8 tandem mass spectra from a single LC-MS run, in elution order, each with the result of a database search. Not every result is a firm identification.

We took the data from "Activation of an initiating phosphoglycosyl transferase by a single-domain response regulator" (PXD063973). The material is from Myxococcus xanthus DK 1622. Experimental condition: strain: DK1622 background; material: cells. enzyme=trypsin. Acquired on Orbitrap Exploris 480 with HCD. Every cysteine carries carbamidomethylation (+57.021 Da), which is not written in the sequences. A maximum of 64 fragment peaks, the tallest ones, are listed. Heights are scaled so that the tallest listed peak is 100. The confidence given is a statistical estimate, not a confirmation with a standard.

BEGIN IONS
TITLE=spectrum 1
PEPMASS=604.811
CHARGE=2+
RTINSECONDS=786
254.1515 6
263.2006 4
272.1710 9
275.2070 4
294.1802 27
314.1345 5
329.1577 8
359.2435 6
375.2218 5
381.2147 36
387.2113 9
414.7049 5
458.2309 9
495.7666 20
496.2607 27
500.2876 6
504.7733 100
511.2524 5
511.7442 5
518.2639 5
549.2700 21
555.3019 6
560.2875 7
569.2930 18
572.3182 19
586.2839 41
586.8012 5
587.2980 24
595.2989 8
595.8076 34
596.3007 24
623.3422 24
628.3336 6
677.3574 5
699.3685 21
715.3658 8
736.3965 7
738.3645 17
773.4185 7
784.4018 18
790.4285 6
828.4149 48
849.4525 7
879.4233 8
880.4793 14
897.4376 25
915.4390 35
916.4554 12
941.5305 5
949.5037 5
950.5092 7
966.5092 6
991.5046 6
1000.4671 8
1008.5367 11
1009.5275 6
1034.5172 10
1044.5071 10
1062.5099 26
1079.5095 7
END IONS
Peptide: AEQK[+14.0157]DLESFK, 0.90
What each peak is: y2 294.1802 | y3 381.2147 | b7 2+ 414.7049 | b8 2+ 458.2309 | y8-H2O 2+ 495.7666 | y8-NH3 2+ 496.2607 | y8 2+ 504.7733 | y9-H2O 2+ 560.2875 | y9 2+ 569.2930 | b5 586.2839 | precursor-H2O 2+ 595.8076 | precursor-NH3 2+ 596.3007 | y5 623.3422 | b6 699.3685 | y6 738.3645 | b7 828.4149 | y7 880.4793 | b8-H2O 897.4376 | b8 915.4390 | y8-NH3 991.5046 | y8 1008.5367 | a9 1034.5172 | b9-H2O 1044.5071 | b9 1062.5099

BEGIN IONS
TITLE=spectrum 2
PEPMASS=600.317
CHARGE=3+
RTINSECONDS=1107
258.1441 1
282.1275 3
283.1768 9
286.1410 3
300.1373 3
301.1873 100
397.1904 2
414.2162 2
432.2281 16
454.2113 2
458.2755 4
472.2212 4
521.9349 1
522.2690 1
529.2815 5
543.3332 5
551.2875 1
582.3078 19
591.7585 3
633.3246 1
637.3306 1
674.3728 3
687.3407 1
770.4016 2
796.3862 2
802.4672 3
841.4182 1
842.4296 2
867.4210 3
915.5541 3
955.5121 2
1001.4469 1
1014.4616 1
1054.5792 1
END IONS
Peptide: KEPTSFHGIIGGDPSVR via the M+2 peak, 0.50
What each peak is: b2 258.1441 | y4 458.2755 | y7 687.3407 | y15 2+ 770.4016

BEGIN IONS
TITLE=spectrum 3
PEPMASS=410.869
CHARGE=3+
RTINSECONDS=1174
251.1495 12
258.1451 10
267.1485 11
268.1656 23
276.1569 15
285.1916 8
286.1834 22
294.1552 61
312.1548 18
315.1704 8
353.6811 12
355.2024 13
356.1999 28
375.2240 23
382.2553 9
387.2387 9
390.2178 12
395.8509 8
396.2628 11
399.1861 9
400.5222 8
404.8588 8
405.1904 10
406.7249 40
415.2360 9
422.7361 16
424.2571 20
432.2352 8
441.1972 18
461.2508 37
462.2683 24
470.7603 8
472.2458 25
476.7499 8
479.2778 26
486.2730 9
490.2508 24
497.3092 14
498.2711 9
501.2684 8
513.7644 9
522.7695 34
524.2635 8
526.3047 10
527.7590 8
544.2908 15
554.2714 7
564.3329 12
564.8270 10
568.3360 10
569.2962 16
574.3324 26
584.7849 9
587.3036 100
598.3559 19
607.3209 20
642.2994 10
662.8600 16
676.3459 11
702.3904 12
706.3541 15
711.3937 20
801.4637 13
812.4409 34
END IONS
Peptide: DATMTHIAGWK, 0.99
What each peak is: y6 2+ 356.1999 | y3 390.2178 | precursor-NH3 3+ 405.1904 | y7 2+ 406.7249 | y4 461.2508 | y8 2+ 472.2458 | y9-H2O 2+ 513.7644 | y9 2+ 522.7695 | y5 574.3324 | y6 711.3937 | y7 812.4409

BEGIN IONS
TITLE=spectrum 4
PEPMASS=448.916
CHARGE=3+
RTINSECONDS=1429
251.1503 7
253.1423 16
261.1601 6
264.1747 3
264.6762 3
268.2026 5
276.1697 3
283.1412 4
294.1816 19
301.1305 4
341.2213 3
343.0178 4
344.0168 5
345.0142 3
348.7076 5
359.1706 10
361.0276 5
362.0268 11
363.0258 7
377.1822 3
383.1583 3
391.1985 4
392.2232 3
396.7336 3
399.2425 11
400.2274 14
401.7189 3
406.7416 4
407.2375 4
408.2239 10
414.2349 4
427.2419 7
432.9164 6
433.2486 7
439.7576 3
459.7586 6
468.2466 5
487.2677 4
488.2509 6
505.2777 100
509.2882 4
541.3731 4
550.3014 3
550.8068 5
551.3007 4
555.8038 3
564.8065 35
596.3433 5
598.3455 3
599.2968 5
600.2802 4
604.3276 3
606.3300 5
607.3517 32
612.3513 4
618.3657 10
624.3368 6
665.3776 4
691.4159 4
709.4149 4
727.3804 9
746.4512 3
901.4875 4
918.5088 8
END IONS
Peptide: MLT[-18.0106]VGDKIPNFK, 0.90
What each peak is: y4 2+ 253.1423 | y2-H2O 276.1697 | y2 294.1816 | int PNF 359.1706 | y3-NH3 391.1985 | a4 399.2425 | y3 408.2239 | int GDKI 414.2349 | b4 427.2419 | y8 2+ 459.7586 | y4-H2O 487.2677 | y4-NH3 488.2509 | y4 505.2777 | y9 2+ 509.2882 | y10 2+ 550.8068 | y11-H2O 2+ 598.3455 | b6 599.2968 | y11 2+ 607.3517 | y5 618.3657 | b7 727.3804 | y6 746.4512 | y8-NH3 901.4875 | y8 918.5088

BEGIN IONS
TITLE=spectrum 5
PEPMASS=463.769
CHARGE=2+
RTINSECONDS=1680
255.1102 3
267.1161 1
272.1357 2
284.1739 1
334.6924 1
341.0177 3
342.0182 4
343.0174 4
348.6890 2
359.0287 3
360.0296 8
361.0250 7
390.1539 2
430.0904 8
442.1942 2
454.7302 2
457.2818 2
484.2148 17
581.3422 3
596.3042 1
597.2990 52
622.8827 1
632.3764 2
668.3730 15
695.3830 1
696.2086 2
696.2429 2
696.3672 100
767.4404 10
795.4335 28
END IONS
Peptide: DRPDLVVL, 0.95
What each peak is: b2-NH3 255.1102 | b2 272.1357 | b6 2+ 348.6890 | b4 484.2148 | b5 597.2990 | a6 668.3730 | b6 696.3672 | a7 767.4404 | b7 795.4335

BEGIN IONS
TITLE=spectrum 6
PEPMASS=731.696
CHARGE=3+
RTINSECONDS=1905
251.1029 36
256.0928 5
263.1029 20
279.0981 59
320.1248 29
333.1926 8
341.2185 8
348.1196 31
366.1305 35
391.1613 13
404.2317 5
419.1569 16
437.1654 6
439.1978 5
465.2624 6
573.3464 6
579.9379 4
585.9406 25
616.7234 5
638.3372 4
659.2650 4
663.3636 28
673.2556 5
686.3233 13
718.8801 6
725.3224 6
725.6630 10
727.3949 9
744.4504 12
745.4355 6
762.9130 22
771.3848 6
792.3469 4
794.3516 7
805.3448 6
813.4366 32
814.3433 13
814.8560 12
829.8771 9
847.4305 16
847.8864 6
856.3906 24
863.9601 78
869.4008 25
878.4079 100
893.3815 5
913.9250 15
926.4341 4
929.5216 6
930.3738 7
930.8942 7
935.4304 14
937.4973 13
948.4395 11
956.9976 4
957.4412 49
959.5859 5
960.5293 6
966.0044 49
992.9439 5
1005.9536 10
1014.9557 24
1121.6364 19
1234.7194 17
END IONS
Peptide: DFGFTTAQPALDLQDELRR, 0.90
What each peak is: b2 263.1029 | b3 320.1248 | y7 2+ 465.2624 | y4 573.3464 | y11 2+ 663.3636 | y12-NH3 2+ 718.8801 | y12 2+ 727.3949 | y13 2+ 762.9130 | y14 2+ 813.4366 | y15 2+ 863.9601 | y7 929.5216 | y16 2+ 937.4973 | y17-H2O 2+ 956.9976 | y17 2+ 966.0044

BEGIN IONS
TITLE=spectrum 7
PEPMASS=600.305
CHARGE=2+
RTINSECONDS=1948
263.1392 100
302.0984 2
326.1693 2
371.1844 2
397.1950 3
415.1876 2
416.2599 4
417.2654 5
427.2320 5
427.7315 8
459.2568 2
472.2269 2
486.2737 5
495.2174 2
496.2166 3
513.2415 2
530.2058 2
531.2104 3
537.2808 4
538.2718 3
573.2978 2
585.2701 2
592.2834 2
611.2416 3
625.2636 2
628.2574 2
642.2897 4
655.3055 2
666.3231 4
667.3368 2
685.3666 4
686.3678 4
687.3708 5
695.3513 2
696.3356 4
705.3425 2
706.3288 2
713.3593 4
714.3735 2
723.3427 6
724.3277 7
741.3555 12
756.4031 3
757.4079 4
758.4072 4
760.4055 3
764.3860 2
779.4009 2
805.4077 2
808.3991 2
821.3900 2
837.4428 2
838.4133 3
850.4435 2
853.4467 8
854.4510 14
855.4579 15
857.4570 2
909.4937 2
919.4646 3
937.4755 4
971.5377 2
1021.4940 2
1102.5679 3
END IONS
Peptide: LDAGGGNGVPVPF, 0.70
What each peak is: y2 263.1392 | y4 459.2568 | b7 585.2701 | b8-NH3 625.2636 | b8 642.2897 | a9 713.3593 | b9-H2O 723.3427 | b9-NH3 724.3277 | b9 741.3555 | b10-NH3 821.3900 | b10 838.4133 | b11-H2O 919.4646 | b11 937.4755

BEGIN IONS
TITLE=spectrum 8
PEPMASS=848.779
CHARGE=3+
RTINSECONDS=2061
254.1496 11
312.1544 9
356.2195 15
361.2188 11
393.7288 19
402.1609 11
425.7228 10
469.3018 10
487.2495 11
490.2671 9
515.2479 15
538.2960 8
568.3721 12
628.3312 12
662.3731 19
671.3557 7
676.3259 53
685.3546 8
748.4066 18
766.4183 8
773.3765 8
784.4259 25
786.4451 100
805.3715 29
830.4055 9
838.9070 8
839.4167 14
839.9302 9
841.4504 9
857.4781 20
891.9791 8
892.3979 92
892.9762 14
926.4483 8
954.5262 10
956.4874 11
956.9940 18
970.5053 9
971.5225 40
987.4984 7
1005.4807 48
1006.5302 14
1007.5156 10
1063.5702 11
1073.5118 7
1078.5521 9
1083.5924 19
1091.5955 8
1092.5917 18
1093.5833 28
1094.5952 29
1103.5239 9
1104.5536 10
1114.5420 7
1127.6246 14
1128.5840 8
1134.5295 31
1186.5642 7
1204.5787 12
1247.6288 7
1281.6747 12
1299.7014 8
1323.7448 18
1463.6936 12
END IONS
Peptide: SGGAEILGVGMM[+15.9949]TPVGVNAPSTAAAIR via the M+1 peak, 0.55 / SGGAEILGVGM[+15.9949]MTPVGVNAPSTAAAIR via the M+1 peak, 0.35
These differ only in where the modification sits.
What each peak is (top candidate): int PVG 254.1496 | int EIL 356.2195 | y8 2+ 393.7288 | b5 402.1609 | a6 487.2495 | b6 515.2479 | b7 628.3312 | y14 2+ 662.3731 | b8 685.3546 | b9-H2O 766.4183 | b9 784.4259 | y8 786.4451 | b10 841.4504 | y9 857.4781 | y10 971.5225 | y21-NH3 2+ 1006.5302 | y12 1127.6246 | y14 1323.7448